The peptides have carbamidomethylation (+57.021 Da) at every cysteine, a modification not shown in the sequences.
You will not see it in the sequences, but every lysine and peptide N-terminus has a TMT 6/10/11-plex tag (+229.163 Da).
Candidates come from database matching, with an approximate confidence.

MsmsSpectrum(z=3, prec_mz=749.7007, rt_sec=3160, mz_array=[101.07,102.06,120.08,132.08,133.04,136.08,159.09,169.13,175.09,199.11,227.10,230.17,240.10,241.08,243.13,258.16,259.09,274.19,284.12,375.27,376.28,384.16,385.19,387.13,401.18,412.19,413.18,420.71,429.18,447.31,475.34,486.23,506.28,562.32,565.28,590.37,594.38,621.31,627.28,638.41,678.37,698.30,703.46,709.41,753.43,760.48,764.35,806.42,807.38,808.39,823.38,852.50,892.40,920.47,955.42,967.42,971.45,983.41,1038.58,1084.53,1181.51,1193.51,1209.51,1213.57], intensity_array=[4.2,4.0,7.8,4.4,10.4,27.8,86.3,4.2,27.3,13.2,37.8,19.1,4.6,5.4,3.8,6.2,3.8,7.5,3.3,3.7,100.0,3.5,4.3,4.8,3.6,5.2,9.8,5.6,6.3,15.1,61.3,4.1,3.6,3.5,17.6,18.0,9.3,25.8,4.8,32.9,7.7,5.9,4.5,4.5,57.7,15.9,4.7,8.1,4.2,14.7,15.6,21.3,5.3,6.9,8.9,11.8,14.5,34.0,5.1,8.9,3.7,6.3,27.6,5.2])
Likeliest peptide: FEDW(+15.99)CPEWVDYVK - likely, 75% / something else - unlikely, 25%
Peak assignments: 102.06 imm E | 120.08 imm F | 133.04 imm C(cam) | 136.08 imm Y | 159.09 imm W | 199.11 internal PE-CO | 227.10 internal PE | 230.17 tag ion | 376.28 y1 | 387.13 internal CPE | 401.18 internal WVD | 413.18 internal PEW | 475.34 y2 | 506.28 b2 | 621.31 b3 | 627.28 internal PEWVD | 638.41 y3 | 753.43 y4 | 823.38 b4 | 852.50 y5 | 955.42 a5 | 983.41 b5 | 1038.58 y6 | 1181.51 a7 | 1209.51 b7

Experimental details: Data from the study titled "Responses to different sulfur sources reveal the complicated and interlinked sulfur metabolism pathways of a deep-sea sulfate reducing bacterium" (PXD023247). The sample was prepared from Oceanidesulfovibrio marinus. The sample: run type: fraction series; strain: CS1; material: cells. Protease: trypsin. Fragmentation was carried out by HCD, with Q Exactive Plus as the instrument.